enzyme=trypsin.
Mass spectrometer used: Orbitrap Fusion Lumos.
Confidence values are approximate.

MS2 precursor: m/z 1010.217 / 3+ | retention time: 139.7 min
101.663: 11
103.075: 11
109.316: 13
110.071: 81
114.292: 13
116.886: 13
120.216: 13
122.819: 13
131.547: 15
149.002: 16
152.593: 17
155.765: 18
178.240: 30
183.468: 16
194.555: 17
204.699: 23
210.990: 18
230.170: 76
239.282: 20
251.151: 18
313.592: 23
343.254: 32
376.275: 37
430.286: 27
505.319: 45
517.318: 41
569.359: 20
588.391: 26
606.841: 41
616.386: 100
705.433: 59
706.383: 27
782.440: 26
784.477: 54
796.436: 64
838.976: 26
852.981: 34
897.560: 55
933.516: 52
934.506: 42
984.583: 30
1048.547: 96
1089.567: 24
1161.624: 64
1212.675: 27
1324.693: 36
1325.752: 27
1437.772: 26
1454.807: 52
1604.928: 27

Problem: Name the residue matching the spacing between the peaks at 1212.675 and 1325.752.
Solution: That is a gap of 113.077, so it matches leucine or isoleucine (L/I) (residue mass 113.084).

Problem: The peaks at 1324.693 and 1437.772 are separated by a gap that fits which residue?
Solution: They sit 113.079 apart, and that matches leucine or isoleucine (L/I) (residue mass 113.084).

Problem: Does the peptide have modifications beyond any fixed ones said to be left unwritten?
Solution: Affirmative: a TMT 6/10/11-plex tag on the N-terminus, deamidation on N17 and a TMT 6/10/11-plex tag on K23.

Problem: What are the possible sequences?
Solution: (+229.16)-ISSVPAISNNLEHLYLN(+0.98)NNSIEK(+229.16) (fairly confident, 95%)

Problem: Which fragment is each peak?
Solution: 616.386 (b4), 1048.547 (y7), 110.071 (immonium H), 230.170 (whole tag), 796.436 (b13 2+), 1161.624 (y8), 705.433 (y4), 897.560 (b7), 784.477 (b6), 933.516 (y6), 1454.807 (b12), 505.319 (y2), 934.506 (b15 2+), 517.318 (b3), 376.275 (y1), 1324.693 (y9), 852.981 (b14 2+), 343.254 (b1), 984.583 (b8), 430.286 (b2), 1212.675 (b10), 1325.752 (b11), 588.391 (a4), 1437.772 (y10), 251.151 (int. HL)